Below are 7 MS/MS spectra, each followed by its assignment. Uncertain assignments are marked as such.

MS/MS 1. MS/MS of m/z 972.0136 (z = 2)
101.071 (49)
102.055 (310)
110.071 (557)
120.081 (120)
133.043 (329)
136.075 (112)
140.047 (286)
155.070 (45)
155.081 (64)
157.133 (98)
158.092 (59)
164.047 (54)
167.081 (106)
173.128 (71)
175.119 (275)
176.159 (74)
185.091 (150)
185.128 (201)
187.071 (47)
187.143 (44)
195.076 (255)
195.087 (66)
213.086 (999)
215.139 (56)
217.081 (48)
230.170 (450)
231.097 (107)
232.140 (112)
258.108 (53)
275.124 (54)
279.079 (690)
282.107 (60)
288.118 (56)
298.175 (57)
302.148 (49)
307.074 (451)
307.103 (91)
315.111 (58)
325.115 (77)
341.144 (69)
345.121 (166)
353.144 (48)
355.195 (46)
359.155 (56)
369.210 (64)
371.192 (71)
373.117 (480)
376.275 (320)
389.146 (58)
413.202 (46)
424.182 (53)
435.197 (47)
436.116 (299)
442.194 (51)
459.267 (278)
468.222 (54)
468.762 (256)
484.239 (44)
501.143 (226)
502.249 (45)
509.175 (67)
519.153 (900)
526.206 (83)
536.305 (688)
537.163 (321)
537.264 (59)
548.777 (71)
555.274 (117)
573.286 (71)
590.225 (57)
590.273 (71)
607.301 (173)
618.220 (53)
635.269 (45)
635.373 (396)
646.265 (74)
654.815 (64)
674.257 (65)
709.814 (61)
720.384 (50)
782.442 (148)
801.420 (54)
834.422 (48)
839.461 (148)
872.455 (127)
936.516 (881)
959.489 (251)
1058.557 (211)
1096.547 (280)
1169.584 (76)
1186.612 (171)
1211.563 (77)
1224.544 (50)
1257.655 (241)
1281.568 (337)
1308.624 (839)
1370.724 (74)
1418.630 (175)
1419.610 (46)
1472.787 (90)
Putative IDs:
1. IAADTTLAQVSANIDQVGR 0.90
Bonds covered: 12 of 18
Ions assigned: 101.071: Q immonium, 157.133: a_2, 158.092: y_1-NH3, 175.119: y_1, 185.128: b_2, 232.140: y_2, 371.192: b_4, 459.267: y_4, 555.274: b_6-H2O, 573.286: b_6, 801.420: y_7, 872.455: y_8, 959.489: y_9, 1058.557: y_10, 1169.584: y_11-NH3, 1186.612: y_11, 1257.655: y_12, 1370.724: y_13

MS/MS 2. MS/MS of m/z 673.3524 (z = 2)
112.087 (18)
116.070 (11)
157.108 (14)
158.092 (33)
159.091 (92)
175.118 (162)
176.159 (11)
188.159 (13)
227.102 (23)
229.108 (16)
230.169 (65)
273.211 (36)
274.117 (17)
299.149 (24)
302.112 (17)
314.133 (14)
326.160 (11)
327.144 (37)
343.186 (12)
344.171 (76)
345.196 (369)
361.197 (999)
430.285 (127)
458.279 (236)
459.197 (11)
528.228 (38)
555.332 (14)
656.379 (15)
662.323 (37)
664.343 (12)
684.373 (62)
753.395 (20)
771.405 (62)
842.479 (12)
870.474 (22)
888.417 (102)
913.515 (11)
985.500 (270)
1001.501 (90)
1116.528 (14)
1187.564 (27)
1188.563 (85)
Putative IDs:
1. [+229.1629]-DIPESVDWR 0.99
Bonds covered: 8 of 8
Specificity: one end was not made by the enzyme
Ions assigned: 112.087: R-NH3 immonium, 157.108: y_1-H2O, 158.092: y_1-NH3, 159.091: W immonium, 175.118: y_1, 227.102: internal-PE, 230.169: tag ion, 274.117: internal-DW-CO, 302.112: internal-DW, 314.133: internal-PES, 343.186: y_2-H2O, 344.171: y_2-NH3, 345.196: b_1, 361.197: y_2, 430.285: a_2, 458.279: b_2, 459.197: y_3-NH3, 528.228: internal-PESVD, 555.332: b_3, 656.379: a_4, 662.323: y_5, 664.343: prec-H2O++, 684.373: b_4, 753.395: b_5-H2O, 771.405: b_5, 842.479: a_6, 870.474: b_6, 888.417: y_7, 985.500: b_7, 1001.501: y_8

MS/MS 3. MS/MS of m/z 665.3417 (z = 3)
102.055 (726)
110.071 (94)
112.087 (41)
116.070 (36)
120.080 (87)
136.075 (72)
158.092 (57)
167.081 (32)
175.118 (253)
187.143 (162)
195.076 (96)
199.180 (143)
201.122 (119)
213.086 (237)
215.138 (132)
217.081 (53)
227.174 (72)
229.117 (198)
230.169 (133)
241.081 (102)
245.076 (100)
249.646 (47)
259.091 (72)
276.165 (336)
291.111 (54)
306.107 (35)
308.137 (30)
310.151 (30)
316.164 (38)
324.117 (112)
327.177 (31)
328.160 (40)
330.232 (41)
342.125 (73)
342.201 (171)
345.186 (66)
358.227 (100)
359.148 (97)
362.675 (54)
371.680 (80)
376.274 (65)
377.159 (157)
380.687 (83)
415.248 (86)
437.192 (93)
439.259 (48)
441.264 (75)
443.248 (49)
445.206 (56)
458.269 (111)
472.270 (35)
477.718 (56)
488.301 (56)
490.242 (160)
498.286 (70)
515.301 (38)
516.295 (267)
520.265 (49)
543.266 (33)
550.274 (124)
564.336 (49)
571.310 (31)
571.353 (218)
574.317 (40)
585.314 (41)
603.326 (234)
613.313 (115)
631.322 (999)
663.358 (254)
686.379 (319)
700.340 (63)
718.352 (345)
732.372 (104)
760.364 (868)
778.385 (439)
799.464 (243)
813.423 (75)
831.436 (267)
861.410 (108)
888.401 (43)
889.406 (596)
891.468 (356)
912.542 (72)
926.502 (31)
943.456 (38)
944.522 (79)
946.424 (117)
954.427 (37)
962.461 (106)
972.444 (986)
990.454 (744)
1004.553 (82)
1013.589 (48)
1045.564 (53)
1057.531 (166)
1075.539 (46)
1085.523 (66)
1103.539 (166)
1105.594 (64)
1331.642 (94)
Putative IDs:
1. [+229.1629]-GAGTDEETLIDILC[+57.0215]TR selected as M+1 0.99
Bonds covered: 11 of 15
Ions assigned: 102.055: E immonium, 112.087: R-NH3 immonium, 158.092: y_1-NH3, 175.118: y_1, 230.169: tag ion, 276.165: y_2, 330.232: a_2, 342.201: internal-LID, 358.227: b_2, 380.687: y_6-NH3++, 415.248: b_3, 443.248: internal-TLID, 488.301: a_4, 498.286: b_4-H2O, 516.295: b_4, 603.326: a_5, 613.313: b_5-H2O, 631.322: b_5, 732.372: a_6, 760.364: b_6, 861.410: a_7, 889.406: b_7, 962.461: a_8, 972.444: b_8-H2O, 990.454: b_8, 1075.539: a_9, 1085.523: b_9-H2O, 1103.539: b_9, 1331.642: b_11

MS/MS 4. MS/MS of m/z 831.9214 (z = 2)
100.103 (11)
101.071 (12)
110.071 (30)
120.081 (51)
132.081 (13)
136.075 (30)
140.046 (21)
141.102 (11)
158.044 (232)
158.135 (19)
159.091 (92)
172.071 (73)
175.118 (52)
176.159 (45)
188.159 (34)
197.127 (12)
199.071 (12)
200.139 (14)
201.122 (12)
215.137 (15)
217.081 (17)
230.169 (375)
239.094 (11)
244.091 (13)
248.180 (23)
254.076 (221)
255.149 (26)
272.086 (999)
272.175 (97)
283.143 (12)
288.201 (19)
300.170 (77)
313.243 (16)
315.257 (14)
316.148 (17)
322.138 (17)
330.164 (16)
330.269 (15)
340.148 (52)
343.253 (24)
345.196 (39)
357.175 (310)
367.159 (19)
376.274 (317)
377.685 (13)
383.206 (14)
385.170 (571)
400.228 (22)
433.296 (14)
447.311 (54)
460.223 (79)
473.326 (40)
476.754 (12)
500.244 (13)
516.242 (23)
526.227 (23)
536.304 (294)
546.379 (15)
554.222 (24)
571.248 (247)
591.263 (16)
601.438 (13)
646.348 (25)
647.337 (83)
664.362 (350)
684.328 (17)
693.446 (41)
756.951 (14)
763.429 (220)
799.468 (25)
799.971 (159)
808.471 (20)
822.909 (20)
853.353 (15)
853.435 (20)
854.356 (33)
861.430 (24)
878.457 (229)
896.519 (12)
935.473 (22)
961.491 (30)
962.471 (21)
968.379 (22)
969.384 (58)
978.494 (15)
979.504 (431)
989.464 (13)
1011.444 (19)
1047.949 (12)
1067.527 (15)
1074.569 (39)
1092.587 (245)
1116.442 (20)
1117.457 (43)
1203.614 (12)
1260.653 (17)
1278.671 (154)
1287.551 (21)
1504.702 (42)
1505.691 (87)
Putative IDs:
1. [+229.1629]-DDMFDDFVAK[+229.1629] selected as M+2 0.90
Bonds covered: 8 of 9
Ions assigned: 120.081: F immonium, 230.169: tag ion, 345.196: b_1, 376.274: y_1, 447.311: y_2, 460.223: b_2, 546.379: y_3, 591.263: b_3, 693.446: y_4, 808.471: y_5, 853.353: b_5, 854.356: b_5 isotope, 968.379: b_6, 969.384: b_6 isotope

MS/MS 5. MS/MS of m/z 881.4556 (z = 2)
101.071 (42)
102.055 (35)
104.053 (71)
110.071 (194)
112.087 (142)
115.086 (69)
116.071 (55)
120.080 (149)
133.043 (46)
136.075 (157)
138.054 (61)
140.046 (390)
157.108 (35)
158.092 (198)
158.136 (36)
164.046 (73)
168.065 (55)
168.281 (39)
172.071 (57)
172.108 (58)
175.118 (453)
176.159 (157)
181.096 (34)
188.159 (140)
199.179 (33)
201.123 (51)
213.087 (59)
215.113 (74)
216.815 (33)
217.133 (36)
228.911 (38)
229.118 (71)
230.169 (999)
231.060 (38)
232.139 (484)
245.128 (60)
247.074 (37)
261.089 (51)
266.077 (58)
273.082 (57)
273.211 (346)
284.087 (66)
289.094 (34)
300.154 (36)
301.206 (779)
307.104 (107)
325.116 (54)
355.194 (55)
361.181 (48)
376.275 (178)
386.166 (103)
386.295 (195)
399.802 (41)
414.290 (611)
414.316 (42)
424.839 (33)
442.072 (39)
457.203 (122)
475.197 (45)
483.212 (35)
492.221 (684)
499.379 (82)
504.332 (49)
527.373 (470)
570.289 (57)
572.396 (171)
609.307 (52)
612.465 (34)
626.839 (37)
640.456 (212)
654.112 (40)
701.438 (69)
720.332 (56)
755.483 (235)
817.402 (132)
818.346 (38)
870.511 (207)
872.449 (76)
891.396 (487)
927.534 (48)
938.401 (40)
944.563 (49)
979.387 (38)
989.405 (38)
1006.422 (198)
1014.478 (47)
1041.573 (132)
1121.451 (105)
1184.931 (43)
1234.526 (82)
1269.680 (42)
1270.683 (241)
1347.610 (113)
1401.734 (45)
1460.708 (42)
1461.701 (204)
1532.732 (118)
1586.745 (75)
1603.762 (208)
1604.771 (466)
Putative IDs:
1. [+229.1629]-ALLLDDGNLDMEGR selected as M+1 0.99
Bonds covered: 12 of 13
Ions assigned: 102.055: E immonium, 104.053: M immonium, 112.087: R-NH3 immonium, 157.108: y_1-H2O, 158.092: y_1-NH3, 172.071: internal-GN, 175.118: y_1, 201.123: internal-LD-CO, 215.113: y_2-NH3, 229.118: internal-LD, 230.169: tag ion, 231.060: internal-DD, 232.139: y_2, 247.074: internal-DM, 261.089: internal-ME, 273.211: a_1, 301.206: b_1, 361.181: y_3, 386.295: a_2, 414.290: b_2, 475.197: y_4-NH3, 492.221: y_4, 499.379: a_3, 527.373: b_3, 612.465: a_4, 640.456: b_4, 720.332: y_6, 755.483: b_5, 870.511: b_6, 891.396: y_8, 927.534: b_7, 1006.422: y_9, 1041.573: b_8, 1121.451: y_10, 1234.526: y_11, 1269.680: b_10, 1270.683: b_10 isotope, 1347.610: y_12, 1460.708: y_13, 1461.701: y_13 isotope

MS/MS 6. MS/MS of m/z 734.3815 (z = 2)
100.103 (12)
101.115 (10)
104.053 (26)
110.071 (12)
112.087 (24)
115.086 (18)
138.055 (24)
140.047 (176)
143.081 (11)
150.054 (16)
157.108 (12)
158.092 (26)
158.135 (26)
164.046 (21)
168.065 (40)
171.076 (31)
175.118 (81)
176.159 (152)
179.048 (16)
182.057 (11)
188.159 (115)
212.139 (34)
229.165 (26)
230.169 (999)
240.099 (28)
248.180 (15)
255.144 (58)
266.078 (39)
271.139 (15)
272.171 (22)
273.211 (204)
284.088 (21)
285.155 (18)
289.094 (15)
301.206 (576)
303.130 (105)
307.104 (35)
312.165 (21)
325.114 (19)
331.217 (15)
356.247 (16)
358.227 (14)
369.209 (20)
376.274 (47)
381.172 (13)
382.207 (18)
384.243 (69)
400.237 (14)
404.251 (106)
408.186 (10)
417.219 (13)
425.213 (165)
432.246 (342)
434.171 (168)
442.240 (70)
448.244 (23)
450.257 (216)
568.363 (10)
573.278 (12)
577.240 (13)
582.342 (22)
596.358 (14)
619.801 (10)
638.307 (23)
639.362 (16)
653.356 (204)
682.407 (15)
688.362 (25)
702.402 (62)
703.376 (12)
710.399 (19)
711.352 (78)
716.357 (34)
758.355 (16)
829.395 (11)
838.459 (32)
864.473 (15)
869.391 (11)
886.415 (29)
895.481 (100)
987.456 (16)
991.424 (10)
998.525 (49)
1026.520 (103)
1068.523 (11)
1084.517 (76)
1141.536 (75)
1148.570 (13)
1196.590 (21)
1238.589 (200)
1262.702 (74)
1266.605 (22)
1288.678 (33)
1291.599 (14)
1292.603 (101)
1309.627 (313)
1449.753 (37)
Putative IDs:
1. [+229.1629]-PGPTGAQGMP[+15.9949]GPR 0.99
Bonds covered: 11 of 12
Ions assigned: 104.053: M immonium, 112.087: R-NH3 immonium, 157.108: y_1-H2O, 158.092: y_1-NH3, 175.118: y_1, 230.169: tag ion, 255.144: y_2-NH3, 272.171: y_2, 312.165: y_3-NH3, 356.247: a_2, 384.243: b_2, 425.213: y_4-NH3, 442.240: y_4, 573.278: y_5, 582.342: b_4, 639.362: b_5, 682.407: a_6, 710.399: b_6, 758.355: y_7, 829.395: y_8, 838.459: b_7, 869.391: y_9-NH3, 886.415: y_9, 895.481: b_8, 987.456: y_10, 998.525: a_9, 1026.520: b_9, 1084.517: y_11, 1141.536: y_12, 1196.590: b_11

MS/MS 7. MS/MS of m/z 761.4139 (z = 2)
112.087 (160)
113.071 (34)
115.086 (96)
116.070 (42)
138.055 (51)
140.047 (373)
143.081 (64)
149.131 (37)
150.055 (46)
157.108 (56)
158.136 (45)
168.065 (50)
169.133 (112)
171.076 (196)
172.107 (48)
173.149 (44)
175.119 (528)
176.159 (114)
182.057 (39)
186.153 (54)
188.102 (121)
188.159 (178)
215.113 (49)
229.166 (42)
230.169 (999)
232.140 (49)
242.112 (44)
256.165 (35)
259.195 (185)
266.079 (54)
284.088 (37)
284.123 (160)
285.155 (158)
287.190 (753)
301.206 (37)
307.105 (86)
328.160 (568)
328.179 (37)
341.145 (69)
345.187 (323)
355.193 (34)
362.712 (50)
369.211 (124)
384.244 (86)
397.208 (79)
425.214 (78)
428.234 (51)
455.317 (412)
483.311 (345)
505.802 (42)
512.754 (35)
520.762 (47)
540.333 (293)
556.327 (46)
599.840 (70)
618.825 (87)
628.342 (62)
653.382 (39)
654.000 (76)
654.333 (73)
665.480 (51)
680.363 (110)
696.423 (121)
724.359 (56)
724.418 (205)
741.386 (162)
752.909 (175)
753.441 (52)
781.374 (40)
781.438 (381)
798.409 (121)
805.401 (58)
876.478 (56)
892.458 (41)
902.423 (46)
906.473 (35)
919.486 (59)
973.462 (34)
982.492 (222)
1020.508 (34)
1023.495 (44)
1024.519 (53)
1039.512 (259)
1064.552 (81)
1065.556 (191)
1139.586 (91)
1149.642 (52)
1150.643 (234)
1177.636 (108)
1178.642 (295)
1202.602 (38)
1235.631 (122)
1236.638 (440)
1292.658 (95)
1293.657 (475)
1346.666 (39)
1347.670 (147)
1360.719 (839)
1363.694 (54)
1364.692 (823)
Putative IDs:
1. [+229.1629]-GPVGP[+15.9949]AGP[+15.9949]P[+15.9949]GLP[+15.9949]GR 0.75
2. anything else 0.25
Ions assigned: 112.087: R-NH3 immonium, 157.108: y_1-H2O, 175.119: y_1, 215.113: y_2-NH3, 230.169: tag ion, 232.140: y_2, 242.112: internal-GP[+15.9949]A, 259.195: a_1, 284.123: internal-GP[+15.9949]P[+15.9949], 287.190: b_1, 328.160: y_3-NH3, 341.145: internal-GP[+15.9949]P[+15.9949]G, 345.187: y_3, 384.244: b_2, 397.208: internal-P[+15.9949]P[+15.9949]GL, 455.317: a_3, 483.311: b_3, 540.333: b_4, 628.342: y_6, 653.382: b_5, 696.423: a_6, 724.359: y_7-NH3, 724.418: b_6, 741.386: y_7, 753.441: a_7, 781.374: y_8-NH3, 781.438: b_7, 798.409: y_8, 876.478: b_8-H2O, 982.492: y_10, 1039.512: y_11, 1064.552: b_10, 1149.642: a_11, 1177.636: b_11, 1235.631: y_13

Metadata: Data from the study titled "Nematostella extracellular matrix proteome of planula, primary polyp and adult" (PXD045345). Organism(s): Nematostella vectensis. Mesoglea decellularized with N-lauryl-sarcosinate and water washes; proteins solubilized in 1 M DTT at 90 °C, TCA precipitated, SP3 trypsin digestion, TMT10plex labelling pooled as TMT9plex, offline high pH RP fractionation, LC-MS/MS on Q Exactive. The proteins underwent trypsin digestion. The instrument used was Q Exactive.